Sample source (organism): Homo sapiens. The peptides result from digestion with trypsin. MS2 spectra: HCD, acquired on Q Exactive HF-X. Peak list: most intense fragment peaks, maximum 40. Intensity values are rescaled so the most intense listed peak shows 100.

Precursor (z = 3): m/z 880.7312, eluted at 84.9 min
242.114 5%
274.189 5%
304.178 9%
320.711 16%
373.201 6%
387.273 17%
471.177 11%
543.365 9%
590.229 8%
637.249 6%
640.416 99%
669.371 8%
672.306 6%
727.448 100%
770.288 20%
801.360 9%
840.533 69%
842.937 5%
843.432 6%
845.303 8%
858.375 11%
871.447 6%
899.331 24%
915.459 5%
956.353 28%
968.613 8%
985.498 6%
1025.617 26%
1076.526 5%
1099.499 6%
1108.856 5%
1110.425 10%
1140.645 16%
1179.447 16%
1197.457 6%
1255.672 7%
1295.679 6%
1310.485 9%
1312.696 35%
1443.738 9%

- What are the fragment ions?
  y2 +VR: 274.189
y3 +L: 387.273
y5 +GV: 543.365
y6 +P: 640.416
y6++: 320.711
y7 +S: 727.448
y8 +L: 840.533
y10 +GQ: 1025.617
y11 +D: 1140.645
y12 +D: 1255.672
y13 +G: 1312.696
y14 +M: 1443.738
b2 +FR: 304.178
b3 +S[Phospho]: 471.177
b6 +PSD: 770.288
b7 +E: 899.331
b8 +G: 956.353
b10 +PG: 1110.425
b11 +S: 1197.457
y13-NH3: 1295.679
b3-H3PO4: 373.201
b5-H2O: 637.249
b6-H3PO4: 672.306
b7-H3PO4: 801.360
b8-H3PO4: 858.375
b11-H2O: 1179.447
b11-H2O++: 590.229
b12-H2O: 1310.485
PGS internal: 242.114

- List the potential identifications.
  FRS[Phospho]PSDEGPGSMGDDGQLSPGVLVR (prob. 98%)

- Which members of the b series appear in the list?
  b2, b3, b6, b7, b8, b10 and b11.